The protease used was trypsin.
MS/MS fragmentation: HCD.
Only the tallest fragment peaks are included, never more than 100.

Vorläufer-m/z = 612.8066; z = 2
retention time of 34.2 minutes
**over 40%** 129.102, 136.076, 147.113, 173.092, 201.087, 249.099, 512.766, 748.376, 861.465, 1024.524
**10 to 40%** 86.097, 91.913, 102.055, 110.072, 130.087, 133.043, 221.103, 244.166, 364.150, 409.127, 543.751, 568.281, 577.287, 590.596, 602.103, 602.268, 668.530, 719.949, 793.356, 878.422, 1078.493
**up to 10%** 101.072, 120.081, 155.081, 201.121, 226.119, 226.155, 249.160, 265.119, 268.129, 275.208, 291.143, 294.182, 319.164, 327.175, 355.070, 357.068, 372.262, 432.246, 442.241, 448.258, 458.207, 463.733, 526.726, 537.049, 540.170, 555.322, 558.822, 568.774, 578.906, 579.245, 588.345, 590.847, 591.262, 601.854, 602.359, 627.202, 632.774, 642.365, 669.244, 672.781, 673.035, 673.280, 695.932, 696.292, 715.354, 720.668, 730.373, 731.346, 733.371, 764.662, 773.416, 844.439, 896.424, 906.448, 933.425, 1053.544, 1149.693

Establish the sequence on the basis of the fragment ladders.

A precursor at m/z 612.8066 with charge 2+ means a neutral mass of 1223.599 Da.

y ions: C-terminus first, starting mass water plus a proton (19.018):
y1 147.113: +128.095 = K
y3 319.164: +172.051 = a mass that would fit D + G
y4 432.246: +113.082 = L/I
y5 588.345: +156.099 = R
y6 748.376: +160.031 = C(+57.02)
y7 861.465: +113.089 = L/I
y8 1024.524: +163.059 = Y
What is left from the last y ion to MH+: 200.08 = a mass that would fit A + E

In the b series, reading runs from the N-terminus and begins at a proton (1.007):
b2 201.087: +200.080 = a mass that would fit A + E
b3 364.150: +163.063 = Y
b(n) 906.448: +542.298 = a gap, not read here
b(n) 1078.493: +172.045 = a mass that would fit D + G
Beyond the last b ion, up to the whole peptide (MH+, less water): 128.10 = K

Partial sequence: (200.080 Da)YLC[+57.0215]RL(172.045 Da)K. I and L are not distinguished.

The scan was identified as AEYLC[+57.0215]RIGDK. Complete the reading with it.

200.080: AE, 200.080 by calculation
172.045: GD, 172.048 by calculation
Peptide mass: 1223.597 Da (calculated).

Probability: 0.99
Peaks accounted for: 86.10 [imm(L/I)] | 102.06 [imm(E)] | 129.10 [y1-H2O] | 130.09 [y1-NH3] | 133.04 [imm(C(cam))] | 136.08 [imm(Y)] | 147.11 [y1] | 173.09 [a2] | 201.09 [b2] | 319.16 [y3] | 364.15 [b3] | 432.25 [y4] | 442.24 [int(RIGD)] | 512.77 [y8(2+)] | 568.28 [y9-H2O(2+)] | 568.77 [y9-NH3(2+)] | 577.29 [y9(2+)] | 588.35 [y5] | 730.37 [y6-H2O] | 731.35 [y6-NH3] | 748.38 [y6] | 844.44 [y7-NH3] | 861.47 [y7] | 906.45 [b7] | 1024.52 [y8] | 1078.49 [b9]